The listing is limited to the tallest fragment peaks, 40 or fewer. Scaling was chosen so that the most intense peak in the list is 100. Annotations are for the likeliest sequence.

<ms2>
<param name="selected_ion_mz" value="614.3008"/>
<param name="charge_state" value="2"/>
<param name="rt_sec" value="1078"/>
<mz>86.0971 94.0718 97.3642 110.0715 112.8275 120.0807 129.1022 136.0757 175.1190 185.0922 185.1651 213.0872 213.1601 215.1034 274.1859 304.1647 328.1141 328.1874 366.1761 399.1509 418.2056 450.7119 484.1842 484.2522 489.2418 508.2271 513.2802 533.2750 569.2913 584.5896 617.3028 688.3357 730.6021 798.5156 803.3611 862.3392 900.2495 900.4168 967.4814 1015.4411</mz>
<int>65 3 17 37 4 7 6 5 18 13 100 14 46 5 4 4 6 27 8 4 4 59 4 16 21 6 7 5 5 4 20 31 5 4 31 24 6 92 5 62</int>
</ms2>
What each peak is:
- 175.1190: y1
- 304.1647: y2
- 418.2056: y3
- 489.2418: y4
- 617.3028: y5
- 688.3357: y6
- 803.3611: y7
- 900.4168: y8
- 450.7119: y8++
- 1015.4411: y9
- 508.2271: y9++
- 213.1601: b2
- 328.1874: b3
- 185.1651: a2
- 185.0922: int(DP-CO)
- 213.0872: int(DP)
- 215.1034: int(VD)
- 328.1141: int(DPD)
- 399.1509: int(DPDA)
- 86.0971: imm L/I
Peptide call: LVDPDAQANER - firm
PTMs: none
Formula: C50H82N16O20
Theoretical neutral mass: 1226.5891 Da
Precursor error: -1.7 ppm
Share of listed intensity explained: 78%
Cleavages seen: 9 of 10
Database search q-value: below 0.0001
Precursor neutral mass: 1226.587 Da
Order not fixed by the main ion series: L1-V2

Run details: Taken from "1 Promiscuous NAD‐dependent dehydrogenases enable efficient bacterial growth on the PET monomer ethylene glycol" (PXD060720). The sample analysed here came from Paracoccus denitrificans SD1. Experimental condition: material: cells. The proteins had been digested by trypsin. The instrument was Orbitrap Exploris 480, and the fragmentation method was HCD.